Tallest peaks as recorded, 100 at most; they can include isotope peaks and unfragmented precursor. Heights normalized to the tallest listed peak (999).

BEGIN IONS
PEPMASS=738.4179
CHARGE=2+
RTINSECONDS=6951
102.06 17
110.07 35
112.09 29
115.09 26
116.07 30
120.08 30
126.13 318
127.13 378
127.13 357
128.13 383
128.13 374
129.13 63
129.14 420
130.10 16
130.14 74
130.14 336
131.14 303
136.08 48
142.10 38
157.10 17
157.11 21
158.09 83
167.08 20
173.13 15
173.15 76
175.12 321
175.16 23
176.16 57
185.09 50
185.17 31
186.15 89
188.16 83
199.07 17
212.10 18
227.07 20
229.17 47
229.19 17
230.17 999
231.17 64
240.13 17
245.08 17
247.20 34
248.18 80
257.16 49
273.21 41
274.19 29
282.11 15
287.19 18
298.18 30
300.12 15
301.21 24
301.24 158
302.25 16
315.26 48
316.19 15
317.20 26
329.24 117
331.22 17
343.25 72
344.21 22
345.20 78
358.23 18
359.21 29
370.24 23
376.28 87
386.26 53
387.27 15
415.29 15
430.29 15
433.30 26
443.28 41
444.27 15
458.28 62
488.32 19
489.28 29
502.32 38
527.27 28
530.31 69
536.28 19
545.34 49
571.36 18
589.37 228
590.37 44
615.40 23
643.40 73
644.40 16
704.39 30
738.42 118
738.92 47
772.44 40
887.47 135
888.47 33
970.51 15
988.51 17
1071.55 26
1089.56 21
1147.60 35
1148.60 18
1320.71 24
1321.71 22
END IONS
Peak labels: 230.17 is cleaved tag | 129.14 is reporter ion | 128.13 is reporter ion | 127.13 is reporter ion | 128.13 is reporter ion | 127.13 is reporter ion | 130.14 is reporter ion | 175.12 is y1 | 126.13 is reporter ion | 131.14 is reporter ion | 589.37 is y5 | 301.24 is a1 | 887.47 is b7 | 738.42 is parent^2+ | 329.24 is b1 | 158.09 is y1-NH3 | 130.14 is reporter ion | 643.40 is b5 | 530.31 is b4 | 231.17 is cleaved tag iso1 | 129.13 is reporter ion | 386.26 is b2 | 257.16 is y2-NH3 | 738.92 is parent^2+ iso1 | 590.37 is y5 iso1 | 443.28 is b3 | 772.44 is b6 | 502.32 is a4 | 1147.60 is y11 | 888.47 is b7 iso1 | 298.18 is TTL-H2O internal | 704.39 is y6 | 274.19 is y2 | 112.09 is imm(R-NH3) | 1071.55 is b9-H2O | 370.24 is y3-NH3 | 615.40 is a5 | 157.11 is y1-H2O | 1089.56 is b9 | 488.32 is y4 | 571.36 is y5-H2O | 1148.60 is y11 iso1 | 988.51 is b8 | 102.06 is imm(E) | 302.25 is a1 iso1 | 644.40 is b5 iso1 | 387.27 is y3 | 415.29 is a3 | 970.51 is b8-H2O | 316.19 is TTL internal
Proposed peptide: [TMT6plex]-VGGSLEDTTLVR
Estimated confidence: confident, 99%
Calculated mass: 1474.8194 Da
Precursor error: +1.2 ppm
Residues the ladder does not order: none

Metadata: Taxonomy: Emiliania huxleyi. Quantitative TMT proteomics of whole-cell Emiliania huxleyi proteome over a 24 hour light/dark cycle, and comparing calcifying C-cells with non-calcifying N-cells. The design samples time points across the diel cycle. Proteolytic enzyme: trypsin. Tandem mass spectra were obtained on Q Exactive HF by means of HCD fragmentation.